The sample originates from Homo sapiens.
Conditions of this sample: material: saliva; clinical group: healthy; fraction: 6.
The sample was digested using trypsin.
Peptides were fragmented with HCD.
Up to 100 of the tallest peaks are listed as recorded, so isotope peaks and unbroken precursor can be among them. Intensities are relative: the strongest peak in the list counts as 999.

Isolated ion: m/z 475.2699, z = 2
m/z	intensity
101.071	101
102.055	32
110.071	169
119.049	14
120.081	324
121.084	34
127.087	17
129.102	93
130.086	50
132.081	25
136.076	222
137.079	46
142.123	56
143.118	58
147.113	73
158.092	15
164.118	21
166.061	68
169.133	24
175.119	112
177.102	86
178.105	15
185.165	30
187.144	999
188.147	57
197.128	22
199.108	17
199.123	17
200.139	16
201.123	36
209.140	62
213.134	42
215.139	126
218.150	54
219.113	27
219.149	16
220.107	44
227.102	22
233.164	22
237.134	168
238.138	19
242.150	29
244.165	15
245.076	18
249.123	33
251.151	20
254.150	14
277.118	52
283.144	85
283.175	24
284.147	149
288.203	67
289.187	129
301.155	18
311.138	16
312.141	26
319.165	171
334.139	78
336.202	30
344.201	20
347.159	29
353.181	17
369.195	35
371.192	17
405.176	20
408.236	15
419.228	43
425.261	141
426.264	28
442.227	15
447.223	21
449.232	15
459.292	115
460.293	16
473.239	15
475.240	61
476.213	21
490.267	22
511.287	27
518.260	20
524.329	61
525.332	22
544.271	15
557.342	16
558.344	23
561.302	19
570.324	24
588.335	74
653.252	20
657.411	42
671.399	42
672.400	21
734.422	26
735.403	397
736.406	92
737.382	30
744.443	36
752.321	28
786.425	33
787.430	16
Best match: TIFQ[Deamidated]GIAAK, probability 99%
Calculated mass: 948.5280 Da; Error: -2.9 ppm; Intensity explained: 48%; Cleavages seen: 6 of 8; Protein match: 6-phosphogluconate dehydrogenase, decarboxylating (PGD, P52209); Organism: Homo sapiens
Assigned peaks:
- y1, 147.113
- y2, 218.150
- y3, 289.187
- y5, 459.292
- y6, 588.335
- y7, 735.403
- b2, 215.139
- y1-18, 129.102
- y1-17, 130.086
- y2-18, 200.139
- y2-17, 201.123
- b2-18, 197.128
- b3-18, 344.201
- b4-18, 473.239
- a2, 187.144
- int GIA, 242.150
- int FQ[Deamidated]-28, 249.123
- int FQ[Deamidated], 277.118
- int FQ[Deamidated]G, 334.139
- int Q[Deamidated]GIA, 371.192
- int IFQ[Deamidated]G, 447.223
- imm F, 120.081
- imm F+i, 121.084
- a2+i, 188.147
- y5+i, 460.293
- y7+i, 736.406